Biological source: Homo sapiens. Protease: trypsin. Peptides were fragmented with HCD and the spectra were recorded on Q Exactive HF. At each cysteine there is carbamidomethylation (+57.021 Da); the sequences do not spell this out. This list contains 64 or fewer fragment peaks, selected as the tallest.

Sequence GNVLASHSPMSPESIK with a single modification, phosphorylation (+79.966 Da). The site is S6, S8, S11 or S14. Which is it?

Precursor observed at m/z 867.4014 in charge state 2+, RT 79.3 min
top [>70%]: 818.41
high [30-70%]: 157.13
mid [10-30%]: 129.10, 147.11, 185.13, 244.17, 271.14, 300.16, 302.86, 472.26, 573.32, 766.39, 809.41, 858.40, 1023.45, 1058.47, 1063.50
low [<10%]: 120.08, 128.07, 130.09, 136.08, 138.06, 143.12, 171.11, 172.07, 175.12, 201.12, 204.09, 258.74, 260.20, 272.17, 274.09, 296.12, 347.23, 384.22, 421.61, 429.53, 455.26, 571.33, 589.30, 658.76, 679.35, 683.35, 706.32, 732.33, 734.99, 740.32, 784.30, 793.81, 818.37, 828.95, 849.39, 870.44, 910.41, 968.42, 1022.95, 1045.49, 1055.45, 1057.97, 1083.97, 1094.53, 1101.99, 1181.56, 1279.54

It is on S11, making the peptide GNVLASHSPMS[Phospho]PESIK. Ion(s) y6 at 740.32, b8 at 766.39 and y8 at 968.42: match for S11, no match for S8. Evidence: y3 at 347.23 and y5 at 573.32. Fits S11. Does not fit S14. When tested against b8 at 766.39, y8 at 968.42 and y9 at 1055.45, the placement at S11 holds and the placement at S6 does not.

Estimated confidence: 0.99
Assignments: y1-H2O at 129.10; y1-NH3 at 130.09; y1 at 147.11; LA-CO internal at 157.13; b2 at 172.07; LA internal at 185.13; SI internal at 201.12; y2 at 260.20; b3 at 271.14; y3 at 347.23; b4 at 384.22; b5 at 455.26; y5 at 573.32; b7 at 679.35; y13-H3PO4++ at 683.35; y13++ at 732.33; y6 at 740.32; b8 at 766.39; precursor-H3PO4++ at 818.41; precursor-H2O++ at 858.40; y8-H3PO4 at 870.44; y8 at 968.42; y9 at 1055.45; b11-H3PO4 at 1063.50; y10-H3PO4 at 1094.53; y11-H3PO4 at 1181.56; y11 at 1279.54